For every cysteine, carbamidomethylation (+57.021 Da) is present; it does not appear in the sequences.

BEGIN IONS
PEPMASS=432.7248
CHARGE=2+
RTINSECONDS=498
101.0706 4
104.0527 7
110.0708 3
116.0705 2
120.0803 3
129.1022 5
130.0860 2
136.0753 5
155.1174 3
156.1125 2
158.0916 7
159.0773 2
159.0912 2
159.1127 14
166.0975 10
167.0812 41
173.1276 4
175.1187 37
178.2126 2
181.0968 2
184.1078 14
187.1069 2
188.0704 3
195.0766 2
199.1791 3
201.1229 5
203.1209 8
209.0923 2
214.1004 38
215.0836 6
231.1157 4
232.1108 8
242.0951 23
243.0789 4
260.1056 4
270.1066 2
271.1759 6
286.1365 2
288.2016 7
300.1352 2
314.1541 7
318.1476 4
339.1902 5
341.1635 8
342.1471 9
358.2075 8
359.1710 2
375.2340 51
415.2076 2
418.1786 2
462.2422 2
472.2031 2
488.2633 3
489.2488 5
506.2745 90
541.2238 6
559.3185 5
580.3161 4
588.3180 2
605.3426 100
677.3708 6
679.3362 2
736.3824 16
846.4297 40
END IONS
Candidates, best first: {"QMVMSLR": "99%"}
Modified residues: none; Theoretical neutral mass: 863.4357 Da; Matched intensity: 63%; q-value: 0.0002; Measured neutral mass: 863.435 Da; Order not fixed by the main ion series: none
Assignments: a1+ (101.0706), immonium M (104.0527), y1-NH3+ (158.0916), internal SL-CO (173.1276), y1+ (175.1187), internal SL (201.1229), internal MV-CO (203.1209), internal MV (231.1157), a2+ (232.1108), b2-H2O+ (242.0951), b2-NH3+ (243.0789), b2+ (260.1056), y2-NH3+ (271.1759), y2+ (288.2016), internal VMS-H2O (300.1352), internal VMS (318.1476), b3-H2O+ (341.1635), b3-NH3+ (342.1471), y3-NH3+ (358.2075), b3+ (359.1710), y3+ (375.2340), b4-H2O+ (472.2031), y4-H2O+ (488.2633), y4-NH3+ (489.2488), y4+ (506.2745), y5-NH3+ (588.3180), y5+ (605.3426), y6+ (736.3824)

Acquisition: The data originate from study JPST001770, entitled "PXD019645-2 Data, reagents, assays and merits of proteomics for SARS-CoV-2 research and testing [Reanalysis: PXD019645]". Proteins were digested with trypsin. Instrument = Orbitrap Fusion Lumos.